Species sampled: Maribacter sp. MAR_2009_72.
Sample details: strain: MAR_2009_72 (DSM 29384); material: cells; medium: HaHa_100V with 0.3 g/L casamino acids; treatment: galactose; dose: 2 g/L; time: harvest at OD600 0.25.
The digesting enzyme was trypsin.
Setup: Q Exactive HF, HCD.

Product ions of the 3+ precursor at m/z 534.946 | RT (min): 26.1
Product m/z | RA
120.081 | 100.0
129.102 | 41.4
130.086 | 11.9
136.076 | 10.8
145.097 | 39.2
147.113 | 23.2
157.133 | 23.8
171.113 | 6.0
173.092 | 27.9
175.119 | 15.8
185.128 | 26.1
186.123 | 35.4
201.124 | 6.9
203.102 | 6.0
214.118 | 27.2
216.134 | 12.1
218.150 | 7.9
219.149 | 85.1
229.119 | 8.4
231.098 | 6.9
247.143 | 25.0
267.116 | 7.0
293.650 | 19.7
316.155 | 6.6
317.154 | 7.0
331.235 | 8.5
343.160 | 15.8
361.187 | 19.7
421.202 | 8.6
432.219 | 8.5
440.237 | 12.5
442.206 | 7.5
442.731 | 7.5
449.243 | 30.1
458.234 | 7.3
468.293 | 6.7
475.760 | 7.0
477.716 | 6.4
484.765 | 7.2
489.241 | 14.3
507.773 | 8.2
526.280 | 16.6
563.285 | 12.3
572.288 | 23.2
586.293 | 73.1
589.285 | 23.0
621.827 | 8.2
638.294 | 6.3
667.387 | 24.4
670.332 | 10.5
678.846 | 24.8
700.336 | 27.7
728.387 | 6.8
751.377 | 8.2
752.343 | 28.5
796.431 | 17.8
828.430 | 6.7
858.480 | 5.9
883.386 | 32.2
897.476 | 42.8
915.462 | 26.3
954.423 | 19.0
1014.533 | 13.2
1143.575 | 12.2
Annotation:
120.081	imm(F)
129.102	y1-H2O
130.086	y1-NH3
147.113	y1
186.123	y2-H2O
201.124	int(VE-CO)
214.118	int(VN)
216.134	int(SK)
219.149	a2
229.119	int(VE)
247.143	b2
293.650	y8²⁺
343.160	int(NVE)
361.187	b3
432.219	y6
458.234	y11²⁺
489.241	y7
507.773	y12²⁺
563.285	y13-H2O²⁺
572.288	y13²⁺
586.293	y8
621.827	y14²⁺
670.332	y15-NH3²⁺
678.846	y15²⁺
700.336	y9
828.430	y10
915.462	y11
1014.533	y12
1143.575	y13
Best match: FVNVEVSKNPGGGGGGK, 99%
Theoretical neutral mass: 1601.8162 Da; Intensity explained: 57%; Cleavages seen: 11 of 16; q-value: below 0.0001
Probably mixed in: IAMYNYHR [z=2] - y1 175.119, b2 185.128, y4 589.285, y5 752.343, y6 883.386, y7 954.423